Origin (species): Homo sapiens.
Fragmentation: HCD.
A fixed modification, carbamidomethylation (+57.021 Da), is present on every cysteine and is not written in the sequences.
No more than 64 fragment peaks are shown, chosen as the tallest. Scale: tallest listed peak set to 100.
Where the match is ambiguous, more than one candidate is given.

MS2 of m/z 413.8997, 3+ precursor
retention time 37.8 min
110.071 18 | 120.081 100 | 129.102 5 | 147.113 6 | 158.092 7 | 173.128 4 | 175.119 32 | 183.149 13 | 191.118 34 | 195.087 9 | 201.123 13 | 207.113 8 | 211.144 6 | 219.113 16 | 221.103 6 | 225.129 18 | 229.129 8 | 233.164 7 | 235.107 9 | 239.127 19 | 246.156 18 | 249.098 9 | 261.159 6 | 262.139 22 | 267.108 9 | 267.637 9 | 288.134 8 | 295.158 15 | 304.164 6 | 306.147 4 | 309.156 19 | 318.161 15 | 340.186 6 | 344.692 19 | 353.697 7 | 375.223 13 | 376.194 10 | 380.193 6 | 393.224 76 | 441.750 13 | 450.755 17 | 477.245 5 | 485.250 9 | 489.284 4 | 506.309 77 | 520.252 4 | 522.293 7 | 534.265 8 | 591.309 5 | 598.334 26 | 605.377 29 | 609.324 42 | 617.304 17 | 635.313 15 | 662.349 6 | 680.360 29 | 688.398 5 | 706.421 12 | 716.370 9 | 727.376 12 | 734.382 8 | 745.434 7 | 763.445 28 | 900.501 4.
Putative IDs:
1) PLEHGTVLFAR	near certain, 99%
Mods: none; Chemical formula: C57H90N16O15; Precursor mass error: +0.1 ppm; Intensity explained: 71%; Bond coverage: 9 of 10
Peak assignments: 175.119 y(1); 246.156 y(2); 393.224 y(3); 506.309 y(4); 605.377 y(5); 706.421 y(6); 763.445 y(7); 900.501 y(8); 450.755 y(8)²⁺; 211.144 b(2); 340.186 b(3); 477.245 b(4); 239.127 b(4)²⁺; 534.265 b(5); 267.637 b(5)²⁺; 635.313 b(6); 318.161 b(6)²⁺; 734.382 b(7); 158.092 y(1)-NH3; 229.129 y(2)-NH3; 376.194 y(3)-NH3; 489.284 y(4)-NH3; 745.434 y(7)-H2O; 441.750 y(8)-H2O²⁺; 617.304 b(6)-H2O; 309.156 b(6)-H2O²⁺; 716.370 b(7)-H2O; 183.149 a(2); 173.128 internal TV-CO; 191.118 internal FA-CO; 195.087 internal HG; 201.123 internal TV; 219.113 internal FA; 233.164 internal LF-CO; 249.098 internal EH-H2O; 261.159 internal LF; 267.108 internal EH; 380.193 internal LEH; 110.071 immonium H; 120.081 immonium F